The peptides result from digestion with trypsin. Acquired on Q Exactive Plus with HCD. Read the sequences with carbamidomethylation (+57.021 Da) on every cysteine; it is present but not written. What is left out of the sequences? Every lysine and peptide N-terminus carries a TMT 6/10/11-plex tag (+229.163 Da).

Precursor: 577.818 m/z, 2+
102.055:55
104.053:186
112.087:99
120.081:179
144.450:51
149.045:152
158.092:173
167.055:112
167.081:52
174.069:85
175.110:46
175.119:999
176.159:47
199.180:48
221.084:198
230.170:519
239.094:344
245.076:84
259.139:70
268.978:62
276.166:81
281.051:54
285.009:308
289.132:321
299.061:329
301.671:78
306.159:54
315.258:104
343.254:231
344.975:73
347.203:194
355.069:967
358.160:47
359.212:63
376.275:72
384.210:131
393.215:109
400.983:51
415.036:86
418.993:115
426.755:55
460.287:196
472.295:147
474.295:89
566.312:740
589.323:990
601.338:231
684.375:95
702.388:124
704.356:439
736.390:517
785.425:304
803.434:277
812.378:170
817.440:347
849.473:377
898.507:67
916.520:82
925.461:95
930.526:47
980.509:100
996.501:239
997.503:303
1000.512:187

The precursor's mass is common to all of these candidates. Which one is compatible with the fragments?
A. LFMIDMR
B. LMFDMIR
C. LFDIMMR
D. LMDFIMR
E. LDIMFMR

Answer: D, LMDFIMR. Matched b and y fragment ions: 6 for A, 6 for B, 6 for C, 10 for D and 6 for E.

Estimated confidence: 99%
Assigned peaks:
- Imm-M, 104.053
- Imm-R-NH3, 112.087
- Imm-F, 120.081
- y1-NH3+, 158.092
- y1+, 175.119
- cleaved tag, 230.170
- y2-NH3+, 289.132
- y2+, 306.159
- a1+, 315.258
- b1+, 343.254
- b2+, 474.295
- y4+, 566.312
- b3+, 589.323
- b4+, 736.390
- y6+, 812.378
- b5+, 849.473
- b6+, 980.509